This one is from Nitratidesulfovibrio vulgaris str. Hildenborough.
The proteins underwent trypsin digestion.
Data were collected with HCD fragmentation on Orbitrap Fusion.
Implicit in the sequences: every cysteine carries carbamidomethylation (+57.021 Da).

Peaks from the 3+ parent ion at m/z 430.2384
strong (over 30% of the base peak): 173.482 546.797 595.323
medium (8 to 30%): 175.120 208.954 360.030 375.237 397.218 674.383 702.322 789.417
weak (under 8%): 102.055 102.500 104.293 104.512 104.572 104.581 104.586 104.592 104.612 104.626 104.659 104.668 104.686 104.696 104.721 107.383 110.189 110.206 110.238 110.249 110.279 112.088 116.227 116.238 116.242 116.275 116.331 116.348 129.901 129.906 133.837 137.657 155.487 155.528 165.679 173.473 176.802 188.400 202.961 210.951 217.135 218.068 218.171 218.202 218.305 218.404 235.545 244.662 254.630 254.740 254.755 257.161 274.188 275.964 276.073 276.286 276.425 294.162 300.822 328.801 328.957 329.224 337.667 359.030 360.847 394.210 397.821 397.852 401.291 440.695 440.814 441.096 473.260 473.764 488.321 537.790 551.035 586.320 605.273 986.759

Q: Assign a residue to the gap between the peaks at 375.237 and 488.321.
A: The separation is 113.084, consistent with leucine or isoleucine (L/I) at residue mass 113.084.

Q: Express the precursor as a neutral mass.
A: A neutral mass of 1287.693 Da follows from (m/z − 1.00728) × 3.

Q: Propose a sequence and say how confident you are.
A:
#1 VPFRDGELTVR [0.99]

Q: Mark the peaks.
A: 175.120 is y1 | 274.188 is y2 | 375.237 is y3 | 488.321 is y4 | 244.662 is y4++ | 674.383 is y6 | 789.417 is y7 | 473.260 is y8++ | 546.797 is y9++ | 595.323 is y10++ | 397.218 is y10+++ | 257.161 is y2-NH3 | 537.790 is y9-H2O++ | 586.320 is y10-H2O++ | 702.322 is int. PFRDGE | 102.055 is imm E | 112.088 is imm R-NH3